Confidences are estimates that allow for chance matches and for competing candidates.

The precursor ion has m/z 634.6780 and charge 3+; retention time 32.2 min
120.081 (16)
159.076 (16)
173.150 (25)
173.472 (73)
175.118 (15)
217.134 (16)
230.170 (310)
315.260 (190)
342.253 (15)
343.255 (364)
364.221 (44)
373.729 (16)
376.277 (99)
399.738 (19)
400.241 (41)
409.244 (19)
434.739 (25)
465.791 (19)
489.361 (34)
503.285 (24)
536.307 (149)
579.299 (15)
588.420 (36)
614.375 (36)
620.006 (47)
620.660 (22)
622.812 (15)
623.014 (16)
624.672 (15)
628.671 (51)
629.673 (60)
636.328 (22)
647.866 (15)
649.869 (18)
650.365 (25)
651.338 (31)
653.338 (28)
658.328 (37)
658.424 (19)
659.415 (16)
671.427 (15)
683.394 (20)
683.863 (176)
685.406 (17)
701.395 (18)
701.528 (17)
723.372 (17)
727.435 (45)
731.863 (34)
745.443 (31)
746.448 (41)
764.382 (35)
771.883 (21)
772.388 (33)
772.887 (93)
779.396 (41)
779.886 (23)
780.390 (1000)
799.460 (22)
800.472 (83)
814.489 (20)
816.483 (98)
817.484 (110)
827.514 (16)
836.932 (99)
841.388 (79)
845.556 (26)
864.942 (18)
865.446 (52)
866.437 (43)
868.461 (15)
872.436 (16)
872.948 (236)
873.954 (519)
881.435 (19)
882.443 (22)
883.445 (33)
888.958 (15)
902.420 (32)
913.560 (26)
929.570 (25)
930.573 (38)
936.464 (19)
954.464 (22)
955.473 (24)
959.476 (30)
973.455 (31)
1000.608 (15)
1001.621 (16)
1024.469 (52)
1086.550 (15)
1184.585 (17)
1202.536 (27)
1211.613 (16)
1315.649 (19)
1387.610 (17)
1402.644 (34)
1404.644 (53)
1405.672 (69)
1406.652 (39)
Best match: none found
Precursor neutral mass: 1901.012 Da

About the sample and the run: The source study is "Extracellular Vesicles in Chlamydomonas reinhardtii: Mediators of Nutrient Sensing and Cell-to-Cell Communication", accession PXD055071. Sampled organism(s): Chlamydomonas reinhardtii. Experimental condition: material: extracellular vesicles from culture medium. Peptides were generated by digestion with trypsin. Spectra were acquired by HCD fragmentation; the instrument was Orbitrap Fusion.